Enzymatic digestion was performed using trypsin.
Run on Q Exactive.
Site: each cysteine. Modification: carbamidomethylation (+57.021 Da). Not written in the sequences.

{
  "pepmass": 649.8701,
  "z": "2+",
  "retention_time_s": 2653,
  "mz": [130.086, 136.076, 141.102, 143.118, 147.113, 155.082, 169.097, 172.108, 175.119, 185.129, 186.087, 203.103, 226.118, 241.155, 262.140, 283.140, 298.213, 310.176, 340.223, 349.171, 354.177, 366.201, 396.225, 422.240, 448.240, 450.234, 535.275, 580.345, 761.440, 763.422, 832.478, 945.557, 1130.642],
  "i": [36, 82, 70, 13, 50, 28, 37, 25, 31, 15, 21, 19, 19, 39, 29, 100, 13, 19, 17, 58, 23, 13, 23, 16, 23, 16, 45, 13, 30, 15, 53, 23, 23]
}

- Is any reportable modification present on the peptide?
  Negative.

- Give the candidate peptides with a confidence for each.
    APGQLALLSVSDK - 99%

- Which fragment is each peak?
    130.086 y1-NH3
  141.102 a2
  147.113 y1
  155.082 int. PG
  169.097 b2
  185.129 int. LA
  186.087 int. GQ
  226.118 b3
  262.140 y2
  283.140 int. PGQ
  298.213 int. LAL
  349.171 y3
  354.177 b4
  396.225 int. PGQL
  448.240 y4
  450.234 b5-NH3
  535.275 y5
  580.345 int. PGQLAL
  761.440 y7
  832.478 y8
  945.557 y9
  1130.642 y11

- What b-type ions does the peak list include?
  b2, b3 and b4.

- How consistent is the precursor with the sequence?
  Calculated m/z 649.8694 implies an error of +1.1 ppm.